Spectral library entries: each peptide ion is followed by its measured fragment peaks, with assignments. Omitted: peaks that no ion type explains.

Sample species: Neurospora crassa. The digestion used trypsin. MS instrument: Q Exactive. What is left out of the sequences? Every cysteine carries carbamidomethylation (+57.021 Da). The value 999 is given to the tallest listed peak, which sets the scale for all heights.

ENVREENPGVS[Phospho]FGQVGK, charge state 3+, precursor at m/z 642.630
101.072|270 [imm Q]
102.056|269 [a1]
120.081|714 [imm F]
129.103|999 [y1-H2O]
130.087|252 [y1-NH3]
147.113|408 [y1]
186.124|206 [y2-H2O]
204.135|620 [y2]
226.082|133 [b2-H2O]
303.204|287 [y3]
479.264|332 [y10-H3PO4++]
488.285|262 [y5]
504.718|145 [b9-NH3++]
635.359|156 [y6]
704.374|337 [y7-H3PO4]
757.348|239 [b6]
843.395|144 [a7]
853.378|311 [b7-H2O]
860.469|255 [y9-H3PO4]
871.389|769 [b7]
1025.467|207 [b9]
Confidence: confident